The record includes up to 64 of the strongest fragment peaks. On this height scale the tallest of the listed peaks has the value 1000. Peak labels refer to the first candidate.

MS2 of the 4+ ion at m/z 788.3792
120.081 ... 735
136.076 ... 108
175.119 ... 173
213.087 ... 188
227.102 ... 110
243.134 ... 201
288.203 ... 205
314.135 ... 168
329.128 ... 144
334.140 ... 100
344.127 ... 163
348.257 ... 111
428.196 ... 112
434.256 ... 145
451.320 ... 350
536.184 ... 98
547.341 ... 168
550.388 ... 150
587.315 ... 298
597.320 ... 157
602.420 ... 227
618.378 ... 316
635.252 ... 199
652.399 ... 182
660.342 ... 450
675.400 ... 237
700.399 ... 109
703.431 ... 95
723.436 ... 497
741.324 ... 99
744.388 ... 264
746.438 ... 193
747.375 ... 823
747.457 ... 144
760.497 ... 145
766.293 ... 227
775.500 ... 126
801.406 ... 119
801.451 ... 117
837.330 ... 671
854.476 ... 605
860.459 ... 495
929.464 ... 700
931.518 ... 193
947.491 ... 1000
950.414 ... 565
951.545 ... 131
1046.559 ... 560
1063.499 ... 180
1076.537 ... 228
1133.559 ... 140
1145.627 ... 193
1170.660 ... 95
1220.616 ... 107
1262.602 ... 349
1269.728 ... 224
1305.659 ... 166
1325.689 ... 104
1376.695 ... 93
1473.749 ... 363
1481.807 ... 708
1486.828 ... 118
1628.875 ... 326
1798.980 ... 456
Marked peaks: {"947.491": "y9", "747.375": "y7", "837.330": "b8", "950.414": "b9", "1046.559": "y10", "860.459": "y8", "660.342": "y6", "1473.749": "y14", "766.293": "b7", "243.134": "internal-LE", "635.252": "b6", "1145.627": "y11", "213.087": "internal-PD", "1063.499": "b10", "175.119": "y1", "314.135": "internal-TPD", "1305.659": "y12", "329.128": "internal-PAC(cam)", "428.196": "internal-PAC(cam)V", "536.184": "b5", "1376.695": "y13"}
Suggested sequence: MGM(ox)EAVMALLEATPDTPAC(cam)VVSLSGNQSVR
Probability correct: 55%
Lower-ranked matches: M(ox)GMEAVMALLEATPDTPAC(cam)VVSLSGNQSVR (40%)
Positional isomers that this scan does not fully resolve.
From protein: ATP-dependent 6-phosphofructokinase, liver type (Pfkl, P30835)

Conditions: The analysed material came from Rattus norvegicus. The sample: material: hippocampus; time: young adult (8 weeks old at start); tmt mix: ethanol gavage and water gavage rats; fraction: 24. The digesting enzyme was trypsin. The instrument used was Q Exactive HF.